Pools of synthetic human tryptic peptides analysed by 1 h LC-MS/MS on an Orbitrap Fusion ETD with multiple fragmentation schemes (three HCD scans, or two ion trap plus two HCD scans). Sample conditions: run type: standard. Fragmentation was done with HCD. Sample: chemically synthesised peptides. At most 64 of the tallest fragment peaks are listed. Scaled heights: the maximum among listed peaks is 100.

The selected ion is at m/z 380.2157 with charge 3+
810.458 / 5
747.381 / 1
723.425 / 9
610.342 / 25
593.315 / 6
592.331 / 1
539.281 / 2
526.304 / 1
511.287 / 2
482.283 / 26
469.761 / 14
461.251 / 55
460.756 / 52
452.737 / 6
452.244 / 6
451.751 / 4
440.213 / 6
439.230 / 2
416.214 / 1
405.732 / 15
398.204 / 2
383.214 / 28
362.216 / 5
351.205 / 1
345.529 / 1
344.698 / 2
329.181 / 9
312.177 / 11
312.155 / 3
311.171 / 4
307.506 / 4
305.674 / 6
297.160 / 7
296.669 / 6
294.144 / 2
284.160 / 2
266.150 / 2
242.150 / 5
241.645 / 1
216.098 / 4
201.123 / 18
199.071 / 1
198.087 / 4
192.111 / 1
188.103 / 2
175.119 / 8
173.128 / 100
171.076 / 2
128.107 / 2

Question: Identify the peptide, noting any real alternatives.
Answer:
  SLQSIQVAHR (confidence 99%)

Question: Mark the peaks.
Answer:
y1: 175.119
y2: 312.177
y3: 383.214
y3²⁺: 192.111
y4: 482.283
y4²⁺: 241.645
y5: 610.342
y5²⁺: 305.674
y6: 723.425
y6²⁺: 362.216
y7: 810.458
y7²⁺: 405.732
y8²⁺: 469.761
y9²⁺: 526.304
y9³⁺: 351.205
b2: 201.123
b3: 329.181
b4: 416.214
y5-NH3: 593.315
y5-NH3²⁺: 297.160
y8-H2O²⁺: 460.756
y8-NH3²⁺: 461.251
b3-H2O: 311.171
b3-NH3: 312.155
b4-H2O: 398.204
b5-H2O: 511.287
a2: 173.128
QS-CO internal: 188.103
QS-H2O internal: 198.087
QS internal: 216.098
LQ internal: 242.150